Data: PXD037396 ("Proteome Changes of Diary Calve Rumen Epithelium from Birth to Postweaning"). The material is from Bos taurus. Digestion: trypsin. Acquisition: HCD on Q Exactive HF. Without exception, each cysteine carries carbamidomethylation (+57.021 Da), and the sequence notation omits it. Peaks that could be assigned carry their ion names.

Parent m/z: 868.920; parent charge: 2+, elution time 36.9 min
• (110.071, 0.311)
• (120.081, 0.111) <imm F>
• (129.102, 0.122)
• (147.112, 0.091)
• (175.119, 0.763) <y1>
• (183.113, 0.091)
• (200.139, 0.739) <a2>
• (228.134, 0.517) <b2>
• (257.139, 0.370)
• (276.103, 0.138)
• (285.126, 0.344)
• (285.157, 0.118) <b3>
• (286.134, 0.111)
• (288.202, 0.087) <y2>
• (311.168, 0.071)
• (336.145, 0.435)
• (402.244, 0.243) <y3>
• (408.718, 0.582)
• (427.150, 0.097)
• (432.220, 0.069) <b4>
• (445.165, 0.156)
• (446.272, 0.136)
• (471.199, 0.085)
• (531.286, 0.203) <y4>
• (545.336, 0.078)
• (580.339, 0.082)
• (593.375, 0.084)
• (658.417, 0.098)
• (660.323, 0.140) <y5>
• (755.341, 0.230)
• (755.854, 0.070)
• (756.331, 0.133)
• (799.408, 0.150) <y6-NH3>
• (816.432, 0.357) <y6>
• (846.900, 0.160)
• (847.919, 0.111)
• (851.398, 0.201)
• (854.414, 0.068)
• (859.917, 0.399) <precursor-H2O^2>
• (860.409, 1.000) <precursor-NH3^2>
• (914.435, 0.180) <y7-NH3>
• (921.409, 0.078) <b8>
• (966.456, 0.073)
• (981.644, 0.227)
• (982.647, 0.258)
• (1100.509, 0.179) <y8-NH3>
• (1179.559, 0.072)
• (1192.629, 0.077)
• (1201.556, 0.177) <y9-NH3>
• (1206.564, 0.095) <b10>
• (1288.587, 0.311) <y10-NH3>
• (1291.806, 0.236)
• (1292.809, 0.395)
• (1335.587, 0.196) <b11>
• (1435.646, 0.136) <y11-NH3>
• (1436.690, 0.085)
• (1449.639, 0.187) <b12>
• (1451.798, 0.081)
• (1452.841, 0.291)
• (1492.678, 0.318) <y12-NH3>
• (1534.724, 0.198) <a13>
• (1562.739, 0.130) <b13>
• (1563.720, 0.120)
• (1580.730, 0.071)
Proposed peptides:
* NLGFSTWDREENIR: high
Mods: none; Theoretical neutral mass: 1735.8278 Da; Matched intensity: 52%; Protein: 3'-phosphoadenosine 5'-phosphosulfate synthase 2 (PAPSS2, A0AAA9SQ55); Residues: 89-102; Order taken from the database: N1-L2, S5-D8